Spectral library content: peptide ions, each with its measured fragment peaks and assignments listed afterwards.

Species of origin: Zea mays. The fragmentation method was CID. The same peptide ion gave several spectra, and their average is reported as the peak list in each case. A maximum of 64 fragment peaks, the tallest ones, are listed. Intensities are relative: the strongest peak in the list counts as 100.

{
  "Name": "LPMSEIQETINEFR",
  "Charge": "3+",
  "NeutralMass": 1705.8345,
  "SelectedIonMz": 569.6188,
  "m_z": [263.099, 322.181, 473.275, 474.273, 480.319, 510.239, 530.254, 540.247, 548.241, 558.250, 563.603, 565.265, 566.260, 576.236, 636.335, 648.441, 671.337, 676.440, 678.349, 689.363, 767.375, 779.391, 781.379, 799.404, 800.387, 823.516, 882.398, 883.398, 890.418, 908.427, 910.426, 928.429, 938.528, 1011.461, 1018.470, 1019.459, 1029.471, 1070.566],
  "height": [7, 11, 62, 17, 100, 12, 20, 9, 14, 57, 15, 53, 55, 27, 88, 22, 18, 62, 57, 8, 39, 38, 19, 16, 12, 8, 36, 37, 23, 50, 15, 29, 51, 18, 7, 5, 34, 7],
  "assignment": ["", "y2", "", "", "", "y8-NH3^2+", "a5", "b5-H2O", "y4-NH3", "b5", "parent-H2O^3+", "y4", "", "", "", "", "b6", "", "y5", "", "", "y6", "b7-H2O", "b7", "", "", "", "", "y7-H2O", "y7", "b8-H2O", "b8", "", "b9-H2O", "y8-H2O", "y8-NH3", "b9", ""]
}
Reliability: 0.99